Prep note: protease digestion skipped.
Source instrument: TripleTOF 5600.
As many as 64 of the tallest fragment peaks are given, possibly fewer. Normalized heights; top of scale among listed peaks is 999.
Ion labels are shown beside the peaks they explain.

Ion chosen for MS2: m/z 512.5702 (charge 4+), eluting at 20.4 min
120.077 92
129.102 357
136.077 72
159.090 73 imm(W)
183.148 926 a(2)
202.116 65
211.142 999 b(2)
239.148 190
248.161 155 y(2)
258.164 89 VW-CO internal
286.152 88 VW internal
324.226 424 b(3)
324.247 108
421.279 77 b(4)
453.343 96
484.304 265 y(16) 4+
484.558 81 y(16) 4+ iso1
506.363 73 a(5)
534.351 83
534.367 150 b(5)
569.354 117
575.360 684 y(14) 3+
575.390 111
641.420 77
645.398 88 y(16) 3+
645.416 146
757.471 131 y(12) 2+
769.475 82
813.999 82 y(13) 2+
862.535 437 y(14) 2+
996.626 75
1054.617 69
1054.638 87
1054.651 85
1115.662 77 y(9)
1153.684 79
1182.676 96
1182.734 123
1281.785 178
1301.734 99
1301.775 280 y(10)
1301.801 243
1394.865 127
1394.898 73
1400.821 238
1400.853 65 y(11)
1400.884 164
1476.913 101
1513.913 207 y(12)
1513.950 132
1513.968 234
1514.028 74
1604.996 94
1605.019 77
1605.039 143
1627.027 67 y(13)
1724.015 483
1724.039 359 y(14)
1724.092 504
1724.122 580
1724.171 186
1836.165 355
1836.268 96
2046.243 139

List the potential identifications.
LPIPLIVWVKRKEVQKT (confidence 90%)